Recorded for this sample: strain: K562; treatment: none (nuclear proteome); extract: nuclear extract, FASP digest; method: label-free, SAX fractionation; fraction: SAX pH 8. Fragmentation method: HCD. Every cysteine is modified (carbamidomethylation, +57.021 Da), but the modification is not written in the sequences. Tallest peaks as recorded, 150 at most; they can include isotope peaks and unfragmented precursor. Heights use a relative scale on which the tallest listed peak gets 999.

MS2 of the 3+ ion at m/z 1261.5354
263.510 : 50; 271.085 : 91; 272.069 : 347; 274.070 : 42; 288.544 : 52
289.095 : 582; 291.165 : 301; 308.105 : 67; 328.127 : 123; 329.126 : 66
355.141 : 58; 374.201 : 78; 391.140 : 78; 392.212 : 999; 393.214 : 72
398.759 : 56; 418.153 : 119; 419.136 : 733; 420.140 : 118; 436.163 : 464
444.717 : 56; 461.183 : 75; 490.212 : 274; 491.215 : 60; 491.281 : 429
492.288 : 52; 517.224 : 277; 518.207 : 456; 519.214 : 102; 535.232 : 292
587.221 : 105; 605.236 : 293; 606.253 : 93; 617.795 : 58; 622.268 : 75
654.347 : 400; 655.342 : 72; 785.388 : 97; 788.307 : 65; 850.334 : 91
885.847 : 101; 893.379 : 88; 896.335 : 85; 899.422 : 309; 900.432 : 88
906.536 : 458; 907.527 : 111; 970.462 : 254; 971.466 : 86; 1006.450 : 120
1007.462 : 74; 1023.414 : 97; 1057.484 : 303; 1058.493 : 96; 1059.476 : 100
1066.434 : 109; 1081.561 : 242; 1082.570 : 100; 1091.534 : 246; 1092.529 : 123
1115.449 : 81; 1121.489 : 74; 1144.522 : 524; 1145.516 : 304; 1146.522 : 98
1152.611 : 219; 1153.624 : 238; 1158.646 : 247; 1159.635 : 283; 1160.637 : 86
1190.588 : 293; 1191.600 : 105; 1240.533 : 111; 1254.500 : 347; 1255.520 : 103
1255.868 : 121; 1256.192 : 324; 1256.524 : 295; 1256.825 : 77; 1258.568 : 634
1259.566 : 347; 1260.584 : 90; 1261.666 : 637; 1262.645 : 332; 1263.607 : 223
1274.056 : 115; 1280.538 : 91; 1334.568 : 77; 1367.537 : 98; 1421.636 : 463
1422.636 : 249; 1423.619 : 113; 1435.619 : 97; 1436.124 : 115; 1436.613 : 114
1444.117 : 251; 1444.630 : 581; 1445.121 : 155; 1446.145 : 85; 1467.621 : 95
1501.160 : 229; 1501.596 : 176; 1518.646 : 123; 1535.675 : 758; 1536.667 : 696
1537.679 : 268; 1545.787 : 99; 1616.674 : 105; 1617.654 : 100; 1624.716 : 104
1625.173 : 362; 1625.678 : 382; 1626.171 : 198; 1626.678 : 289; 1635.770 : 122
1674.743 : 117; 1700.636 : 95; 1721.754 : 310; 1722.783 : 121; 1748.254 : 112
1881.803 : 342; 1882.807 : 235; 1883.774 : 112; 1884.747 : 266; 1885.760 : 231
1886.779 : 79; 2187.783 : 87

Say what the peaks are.
291.165,y3
392.212,y4
491.281,y5
654.347,y6
785.388,y7
899.422,y8
970.462,y9
1057.484,y10
1144.522,y11
1258.568,y12
1421.636,y13
1535.675,y14
1721.754,y16
1881.803,y17
1274.056,y23(2+)
1444.117,y26(2+)
1501.160,y27(2+)
289.095,b2
436.163,b3
535.232,b4
622.268,b5
896.335,b7
1501.596,b12
374.201,y4-H2O
1240.533,y12-H2O
1518.646,y14-NH3
1435.619,y26-NH3(2+)
271.085,b2-H2O
272.069,b2-NH3
418.153,b3-H2O
419.136,b3-NH3
517.224,b4-H2O
518.207,b4-NH3
605.236,b5-NH3
1700.636,b14-NH3
850.334,b14-H2O(2+)
885.847,b15-H2O(2+)
1883.774,b16-H2O
1884.747,b16-NH3
1066.434,b18-NH3(2+)
1115.449,b19-H2O(2+)
1254.500,b21-NH3(2+)
1255.520,parent-H2O(3+)
308.105,int(CF)
461.183,int(VSCN)
393.214,y4 M+1
420.140,b3-NH3 M+1
492.288,y5 M+1
519.214,b4-NH3 M+1
900.432,y8 M+1
971.466,y9 M+1
1058.493,y10 M+1
1145.516,y11 M+1
1146.522,y11 M+2
1259.566,y12 M+1
1422.636,y13 M+1
1436.124,y26-NH3(2+) M+1
1436.613,y26-NH3(2+) M+2
1444.630,y26(2+) M+1
1445.121,y26(2+) M+2
1536.667,y14 M+1
1537.679,y14 M+2
1882.807,y17 M+1
1885.760,b16-NH3 M+1
1886.779,b16-NH3 M+2

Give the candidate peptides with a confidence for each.
#1 QCFVSCNPQDQHTDAICSVNYNSSANMYVTGSK: very high

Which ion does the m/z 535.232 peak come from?
That's b4 at m/z 535.232, in other words the first 4 residues (QCFV), charge 1+.